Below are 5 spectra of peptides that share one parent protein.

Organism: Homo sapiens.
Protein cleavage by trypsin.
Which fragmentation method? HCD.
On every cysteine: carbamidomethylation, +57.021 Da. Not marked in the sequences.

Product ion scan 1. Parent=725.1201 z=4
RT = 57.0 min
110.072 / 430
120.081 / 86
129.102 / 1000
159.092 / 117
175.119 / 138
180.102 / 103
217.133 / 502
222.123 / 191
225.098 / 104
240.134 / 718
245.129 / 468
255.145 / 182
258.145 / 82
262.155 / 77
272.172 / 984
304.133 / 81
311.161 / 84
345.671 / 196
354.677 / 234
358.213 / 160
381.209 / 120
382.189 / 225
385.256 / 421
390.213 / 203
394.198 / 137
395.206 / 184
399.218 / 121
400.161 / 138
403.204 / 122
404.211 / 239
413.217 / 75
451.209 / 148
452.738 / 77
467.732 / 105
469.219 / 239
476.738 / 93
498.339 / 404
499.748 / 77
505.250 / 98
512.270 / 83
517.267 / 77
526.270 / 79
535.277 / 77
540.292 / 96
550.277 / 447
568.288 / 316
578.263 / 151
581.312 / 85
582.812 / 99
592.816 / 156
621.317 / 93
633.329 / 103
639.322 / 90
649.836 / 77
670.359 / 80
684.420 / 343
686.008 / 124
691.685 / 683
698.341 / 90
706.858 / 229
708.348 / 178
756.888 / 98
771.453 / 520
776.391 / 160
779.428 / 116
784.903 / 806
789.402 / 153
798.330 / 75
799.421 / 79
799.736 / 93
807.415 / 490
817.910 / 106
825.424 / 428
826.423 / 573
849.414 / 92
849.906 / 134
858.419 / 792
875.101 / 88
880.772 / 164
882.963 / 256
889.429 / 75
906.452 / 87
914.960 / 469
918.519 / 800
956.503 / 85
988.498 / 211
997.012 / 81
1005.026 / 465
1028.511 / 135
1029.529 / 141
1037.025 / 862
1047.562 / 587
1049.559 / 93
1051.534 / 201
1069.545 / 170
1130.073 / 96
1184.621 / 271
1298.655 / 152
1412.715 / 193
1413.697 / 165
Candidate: EKPFHSVPFLM(ox)GVNNHEFSWLIPR (confidence 0.99)
Labelled peaks:
H immonium	110.07
F immonium	120.08
W immonium	159.09
y1	175.12
internal PF-28	217.13
internal HS	225.10
b2-18	240.13
internal PF	245.13
y2-17	255.15
b2	258.15
y2	272.17
internal M(ox)GV	304.13
b5-18^2+	311.16
b6-18^2+	354.68
internal PFL	358.21
internal PFH	382.19
y3	385.26
b7-18^2+	404.21
b7^2+	413.22
b8-18^2+	452.74
internal PFHS	469.22
y4	498.34
internal PFLM(ox)	505.25
b9-18^2+	526.27
b9^2+	535.28
internal PFHSV	568.29
b10-18^2+	582.81
y9^2+	592.82
b5-18	621.32
b5	639.32
y10^2+	649.84
y5	684.42
y17^3+	691.69
y11-17^2+	698.34
y11^2+	706.86
b6-18	708.35
y6	771.45
y13-17^2+	776.39
y13^2+	784.90
b7-18	807.42
b7	825.42
y14-64^2+	826.42
y14-18^2+	849.41
y14-17^2+	849.91
y14^2+	858.42
y22^3+	880.77
y15-64^2+	882.96
y15-17^2+	906.45
y15^2+	914.96
y7	918.52
y16-64^2+	956.50
y16^2+	988.50
y17-64^2+	1005.03
y17-17^2+	1028.51
y17^2+	1037.03
y8	1047.56
b9-18	1051.53
b9	1069.55
y19^2+	1130.07
y9	1184.62
y10	1298.66
y11	1412.72

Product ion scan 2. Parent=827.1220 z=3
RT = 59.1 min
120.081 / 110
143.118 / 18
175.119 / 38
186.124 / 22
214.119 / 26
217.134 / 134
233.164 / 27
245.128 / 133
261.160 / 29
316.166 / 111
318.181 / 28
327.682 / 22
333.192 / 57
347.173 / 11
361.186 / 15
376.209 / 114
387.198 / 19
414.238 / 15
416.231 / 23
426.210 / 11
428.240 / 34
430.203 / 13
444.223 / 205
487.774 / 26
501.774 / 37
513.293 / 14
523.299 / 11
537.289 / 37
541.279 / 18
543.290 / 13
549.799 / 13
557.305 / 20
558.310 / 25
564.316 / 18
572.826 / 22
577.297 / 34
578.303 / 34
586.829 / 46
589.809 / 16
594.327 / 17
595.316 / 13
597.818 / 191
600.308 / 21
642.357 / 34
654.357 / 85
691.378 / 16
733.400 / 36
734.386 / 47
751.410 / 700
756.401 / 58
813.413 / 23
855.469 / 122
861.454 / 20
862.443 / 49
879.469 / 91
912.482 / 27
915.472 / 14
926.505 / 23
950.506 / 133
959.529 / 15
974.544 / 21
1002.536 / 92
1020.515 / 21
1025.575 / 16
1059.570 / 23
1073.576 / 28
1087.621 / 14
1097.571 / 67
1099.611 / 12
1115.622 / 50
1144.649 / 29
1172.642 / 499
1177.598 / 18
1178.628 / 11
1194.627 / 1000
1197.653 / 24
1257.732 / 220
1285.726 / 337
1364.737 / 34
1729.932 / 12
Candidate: GTDRLVNVFLGIPFAQPPLGPDR (confidence 0.99)
Labelled peaks:
F immonium	120.08
y1	175.12
internal VN-28	186.12
internal VN	214.12
internal PF-28	217.13
internal FL-28	233.16
internal PF	245.13
internal FL	261.16
internal PFA	316.17
internal FLG	318.18
y6^2+	327.68
internal FAQ	347.17
internal NVF	361.19
y7^2+	376.21
y3	387.20
y4-18	426.21
b8^2+	428.24
b4	430.20
y4	444.22
b9^2+	501.77
internal PFAQP	541.28
b5	543.29
b10-17^2+	549.80
y5	557.31
b10^2+	558.31
internal PPLGPD	577.30
b11^2+	586.83
y11^2+	597.82
b6	642.36
y6	654.36
y7-18	733.40
y7-17	734.39
y7	751.41
b7	756.40
b8	855.47
y8-18	861.45
y8-17	862.44
y8	879.47
y9	950.51
a9	974.54
b9	1002.54
y19^2+	1025.58
a10	1087.62
y10	1097.57
b10	1115.62
a11	1144.65
b11	1172.64
y11-17	1177.60
y11	1194.63
a12	1257.73
b12	1285.73
y13	1364.74

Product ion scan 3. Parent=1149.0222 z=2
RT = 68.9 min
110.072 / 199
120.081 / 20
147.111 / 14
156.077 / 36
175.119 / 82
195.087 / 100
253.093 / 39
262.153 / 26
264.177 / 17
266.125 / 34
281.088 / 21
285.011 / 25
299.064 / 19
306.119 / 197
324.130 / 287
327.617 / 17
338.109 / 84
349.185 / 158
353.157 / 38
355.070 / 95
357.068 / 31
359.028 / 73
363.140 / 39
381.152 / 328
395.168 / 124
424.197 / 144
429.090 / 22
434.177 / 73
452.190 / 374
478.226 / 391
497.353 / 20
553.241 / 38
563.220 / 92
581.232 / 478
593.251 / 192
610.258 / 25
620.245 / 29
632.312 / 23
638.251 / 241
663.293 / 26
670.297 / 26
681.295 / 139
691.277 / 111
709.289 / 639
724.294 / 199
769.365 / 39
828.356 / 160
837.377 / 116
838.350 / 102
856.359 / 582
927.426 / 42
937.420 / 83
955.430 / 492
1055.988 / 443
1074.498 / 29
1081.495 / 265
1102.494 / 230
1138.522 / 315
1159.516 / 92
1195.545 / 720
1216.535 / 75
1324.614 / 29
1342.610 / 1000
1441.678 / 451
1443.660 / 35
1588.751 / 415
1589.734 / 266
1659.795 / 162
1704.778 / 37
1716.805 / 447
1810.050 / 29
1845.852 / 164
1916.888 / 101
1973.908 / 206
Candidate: ADHGAEGAFVFGGPFLMDESSR (confidence 0.99)
Labelled peaks:
H immonium	110.07
F immonium	120.08
y1	175.12
internal HG	195.09
internal DH	253.09
y2	262.15
internal HGA	266.13
b3-18	306.12
b3	324.13
y3	349.19
a4	353.16
b4-18	363.14
b4	381.15
internal HGAE	395.17
a5	424.20
b5-18	434.18
b5	452.19
y4	478.23
a6	553.24
b6-18	563.22
b6	581.23
y5	593.25
a7	610.26
b7-18	620.25
b7	638.25
y12-17^2+	663.29
a8	681.30
b8-18	691.28
b8	709.29
y6	724.29
y7	837.38
b9-18	838.35
b9	856.36
b10-18	937.42
b10	955.43
y20^2+	1055.99
a11	1074.50
y9	1081.50
b11	1102.49
y10	1138.52
b12	1159.52
y11	1195.55
b13	1216.54
y12	1342.61
y13	1441.68
y14	1588.75
y15	1659.80
b17	1704.78
y16	1716.81
y17	1845.85
y18	1916.89
y19	1973.91

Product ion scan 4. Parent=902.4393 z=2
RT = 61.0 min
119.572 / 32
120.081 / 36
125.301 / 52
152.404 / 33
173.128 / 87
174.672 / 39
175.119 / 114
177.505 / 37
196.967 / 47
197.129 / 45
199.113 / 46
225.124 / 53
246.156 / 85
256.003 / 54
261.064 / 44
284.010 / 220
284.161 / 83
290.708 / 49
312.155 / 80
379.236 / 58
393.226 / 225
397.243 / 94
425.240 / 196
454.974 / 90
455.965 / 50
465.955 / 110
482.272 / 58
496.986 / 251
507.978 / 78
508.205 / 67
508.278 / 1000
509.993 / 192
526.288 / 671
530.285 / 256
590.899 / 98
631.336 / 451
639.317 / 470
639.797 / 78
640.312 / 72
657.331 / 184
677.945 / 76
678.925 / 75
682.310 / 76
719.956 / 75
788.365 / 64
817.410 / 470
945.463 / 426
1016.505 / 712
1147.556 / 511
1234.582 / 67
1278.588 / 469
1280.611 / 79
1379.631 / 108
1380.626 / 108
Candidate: (pyro)-QLSLTMMAQWTHFAR (confidence 0.99)
Labelled peaks:
F immonium	120.08
y1	175.12
a2	197.13
b2	225.12
y2	246.16
a3	284.16
b3	312.16
y3	393.23
a4	397.24
b4	425.24
b5-18	508.28
b5	526.29
y4	530.29
y5	631.34
b6-18	639.32
y10^2+	639.80
b6-17	640.31
b6	657.33
b7	788.37
y6	817.41
y7	945.46
y8	1016.51
y9	1147.56
y10	1278.59
y11	1379.63
y11 M+1	1380.63

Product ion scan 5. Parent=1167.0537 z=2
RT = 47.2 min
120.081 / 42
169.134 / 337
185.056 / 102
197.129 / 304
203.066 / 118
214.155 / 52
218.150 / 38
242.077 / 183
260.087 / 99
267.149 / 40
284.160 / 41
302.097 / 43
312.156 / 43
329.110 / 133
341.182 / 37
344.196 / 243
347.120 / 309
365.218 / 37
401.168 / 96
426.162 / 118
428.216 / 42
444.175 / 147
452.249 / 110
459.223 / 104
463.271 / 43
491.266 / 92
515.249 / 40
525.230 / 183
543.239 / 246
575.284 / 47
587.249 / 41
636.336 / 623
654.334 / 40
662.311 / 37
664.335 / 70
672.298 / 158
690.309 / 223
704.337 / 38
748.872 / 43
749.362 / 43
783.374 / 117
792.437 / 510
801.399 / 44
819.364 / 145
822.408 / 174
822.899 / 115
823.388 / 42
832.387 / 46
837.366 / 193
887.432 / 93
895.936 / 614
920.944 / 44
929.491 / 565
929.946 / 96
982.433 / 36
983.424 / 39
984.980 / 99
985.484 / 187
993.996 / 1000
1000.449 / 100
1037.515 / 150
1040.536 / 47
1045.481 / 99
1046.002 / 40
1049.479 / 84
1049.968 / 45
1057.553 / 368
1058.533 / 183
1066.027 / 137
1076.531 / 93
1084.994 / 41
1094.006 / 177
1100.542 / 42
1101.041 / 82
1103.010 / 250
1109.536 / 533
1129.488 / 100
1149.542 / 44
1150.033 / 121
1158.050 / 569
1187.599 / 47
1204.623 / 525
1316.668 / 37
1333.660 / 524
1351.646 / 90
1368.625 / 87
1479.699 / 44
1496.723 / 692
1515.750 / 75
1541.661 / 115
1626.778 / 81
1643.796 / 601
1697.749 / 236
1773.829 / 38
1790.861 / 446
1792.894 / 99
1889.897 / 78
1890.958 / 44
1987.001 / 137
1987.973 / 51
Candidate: DSGSPVFFYEFQHRPSSFAK (confidence 0.99)
Labelled peaks:
F immonium	120.08
internal PV-28	169.13
b2-18	185.06
internal PV	197.13
b2	203.07
y2	218.15
b3-18	242.08
b3	260.09
internal SPV	284.16
b4-18	329.11
internal GSPV	341.18
internal PVF	344.20
b4	347.12
y3	365.22
b5-18	426.16
b5	444.18
y4	452.25
internal PVFF	491.27
a6	515.25
b6-18	525.23
b6	543.24
internal FFYE	587.25
y6	636.34
a7	662.31
b7-18	672.30
b7	690.31
y12^2+	748.87
internal PVFFYE	783.37
y7	792.44
b8-18	819.36
y13^2+	822.41
b8	837.37
y14-17^2+	887.43
y14^2+	895.94
y8	929.49
b9-18	982.43
y16-18^2+	984.98
y16-17^2+	985.48
y16^2+	994.00
b9	1000.45
y17^2+	1037.52
y9-17	1040.54
b18-18^2+	1049.48
b18-17^2+	1049.97
y9	1057.55
y18^2+	1066.03
b19-18^2+	1084.99
b19^2+	1094.01
y19-18^2+	1100.54
y19-17^2+	1101.04
y19^2+	1109.54
b10	1129.49
p-18^2+	1158.05
y10-17	1187.60
y10	1204.62
y11	1333.66
y12-17	1479.70
y12	1496.72
b13	1541.66
y13-17	1626.78
y13	1643.80
b14	1697.75
y14-17	1773.83
y14	1790.86
y15	1889.90
y16	1987.00

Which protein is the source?
Carboxylesterase 3 (CES3, Q6UWW8).

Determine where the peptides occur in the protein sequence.
GTDRLVNVFLGIPFAQPPLGPDR (52-74), EKPFHSVPFLMGVNNHEFSWLIPR (331-354), DSGSPVFFYEFQHRPSSFAK (431-450), ADHGAEGAFVFGGPFLMDESSR (458-479), QLSLTMMAQWTHFAR (491-505).

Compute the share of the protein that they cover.
In residues: 104 of 571, or 18%.